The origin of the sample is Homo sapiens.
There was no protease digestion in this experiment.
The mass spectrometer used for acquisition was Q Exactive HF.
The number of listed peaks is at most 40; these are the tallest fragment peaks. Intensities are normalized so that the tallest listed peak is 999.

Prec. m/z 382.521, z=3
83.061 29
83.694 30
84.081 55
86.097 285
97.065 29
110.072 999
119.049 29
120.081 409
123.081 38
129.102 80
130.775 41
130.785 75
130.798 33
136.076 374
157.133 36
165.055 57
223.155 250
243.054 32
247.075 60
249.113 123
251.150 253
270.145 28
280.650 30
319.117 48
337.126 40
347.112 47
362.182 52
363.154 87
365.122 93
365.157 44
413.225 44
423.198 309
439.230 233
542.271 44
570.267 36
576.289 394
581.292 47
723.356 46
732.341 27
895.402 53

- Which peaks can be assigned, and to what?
  439.230 (y3 +RTY); 576.289 (y4 +H); 723.356 (y5 +F); 362.182 (y5++); 895.402 (y7 +GD); 251.150 (b2 +HL); 423.198 (b4 +GD); 570.267 (b5 +F); 223.155 (a2); 542.271 (a5); 86.097 (immonium L/I); 110.072 (immonium H); 120.081 (immonium F); 136.076 (immonium Y)

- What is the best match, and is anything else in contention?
  HLGDFHRTY
Estimated confidence: 99%

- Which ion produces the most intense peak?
  For m/z 110.072, the assignment is immonium H: the immonium ion of histidine.

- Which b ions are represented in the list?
  b2, b4 and b5.

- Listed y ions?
  y3, y4, y5 and y7.

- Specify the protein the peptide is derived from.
  Proteasome inhibitor PI31 subunit (PSMF1, Q92530), residues 116 to 124.